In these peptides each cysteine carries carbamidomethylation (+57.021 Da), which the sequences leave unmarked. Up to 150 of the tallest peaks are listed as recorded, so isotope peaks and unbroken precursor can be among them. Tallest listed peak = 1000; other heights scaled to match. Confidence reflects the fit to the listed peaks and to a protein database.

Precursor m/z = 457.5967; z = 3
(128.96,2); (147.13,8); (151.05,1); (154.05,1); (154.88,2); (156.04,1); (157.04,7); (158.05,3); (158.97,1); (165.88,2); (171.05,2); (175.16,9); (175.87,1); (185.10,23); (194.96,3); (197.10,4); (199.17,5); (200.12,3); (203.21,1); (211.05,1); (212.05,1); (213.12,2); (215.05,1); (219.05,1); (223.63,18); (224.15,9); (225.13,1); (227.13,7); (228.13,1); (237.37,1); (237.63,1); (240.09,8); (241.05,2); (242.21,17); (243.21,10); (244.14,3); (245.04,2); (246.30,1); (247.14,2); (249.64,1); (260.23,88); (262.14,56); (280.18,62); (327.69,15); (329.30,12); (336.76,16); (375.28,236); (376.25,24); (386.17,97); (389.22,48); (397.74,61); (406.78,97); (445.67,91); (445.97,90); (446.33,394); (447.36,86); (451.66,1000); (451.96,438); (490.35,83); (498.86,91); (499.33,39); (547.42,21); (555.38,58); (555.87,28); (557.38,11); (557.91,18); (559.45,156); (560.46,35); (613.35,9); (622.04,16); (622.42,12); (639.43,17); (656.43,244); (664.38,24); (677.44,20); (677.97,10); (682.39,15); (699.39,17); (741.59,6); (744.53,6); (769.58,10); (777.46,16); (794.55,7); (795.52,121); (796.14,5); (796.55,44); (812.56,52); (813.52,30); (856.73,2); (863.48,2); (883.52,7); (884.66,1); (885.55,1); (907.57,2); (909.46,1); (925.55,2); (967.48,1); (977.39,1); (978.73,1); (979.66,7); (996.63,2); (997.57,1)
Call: QERTPSLLALSR
How sure: 99%
Formula: C58H103N19O19
Theoretical neutral mass: 1369.7678 Da
Error: +0.4 ppm
Matched intensity: 61%
From protein: Transketolase (BAE27_14770, A0A1E7YWH2)
Residues whose order the peaks leave open: Q1-L7, S11-R12
Ions assigned:
451.66 → p-18^3
446.33 → y4
375.28 → y3
559.45 → y5
795.52 → b7-17
386.17 → a3
406.78 → b7^2
498.86 → b9^2
447.36 → y4 M+1
280.18 → y5^2
397.74 → b7-18^2
555.38 → b10^2
262.14 → y2
812.56 → b7
560.46 → y5 M+1
813.52 → b7 M+1
376.25 → y3 M+1

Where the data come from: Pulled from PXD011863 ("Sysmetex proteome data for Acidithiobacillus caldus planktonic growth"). The sample was prepared from Acidithiobacillus caldus. Sample conditions: material: planktonic cells. Proteolysis was carried out with trypsin. Analysis was carried out on LTQ Orbitrap Elite. MS2 resolution: low (0.5 m/z tolerance).